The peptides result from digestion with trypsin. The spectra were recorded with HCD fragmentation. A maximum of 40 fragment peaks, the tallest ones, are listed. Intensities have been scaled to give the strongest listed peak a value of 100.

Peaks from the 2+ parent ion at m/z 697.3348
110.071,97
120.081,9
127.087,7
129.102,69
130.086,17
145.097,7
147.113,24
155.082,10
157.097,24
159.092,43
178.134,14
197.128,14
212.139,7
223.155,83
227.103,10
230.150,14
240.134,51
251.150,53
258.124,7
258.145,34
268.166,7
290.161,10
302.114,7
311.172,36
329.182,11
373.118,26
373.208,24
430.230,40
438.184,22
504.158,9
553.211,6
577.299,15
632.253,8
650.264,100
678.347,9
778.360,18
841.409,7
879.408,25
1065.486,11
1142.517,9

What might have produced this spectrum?
(carb)-LTAWTKPDC(cam)MK (0.99)

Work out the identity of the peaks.
650.264,y5
129.102,a1
240.134,b2-H2O
159.092,imm(W)
311.172,b3-H2O
258.145,b2
373.118,int(PDC(cam))
879.408,y7
147.113,y1
157.097,b1
438.184,y3
778.360,y6
130.086,y1-NH3
230.150,a2
329.182,b3
1065.486,y8
504.158,int(PDC(cam)M)
632.253,y5-H2O
258.124,int(AW)
553.211,y4

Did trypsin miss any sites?
There are none.

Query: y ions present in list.
y1, y3, y4, y5, y6, y7 and y8.

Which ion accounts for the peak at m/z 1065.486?
m/z 1065.486 is identified as y8, representing the last 8 residues (WTKPDCMK), charge 1+.

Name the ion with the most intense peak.
m/z: 650.264 | Ion: y5 | Description: the last 5 residues (PDCMK), charge 1+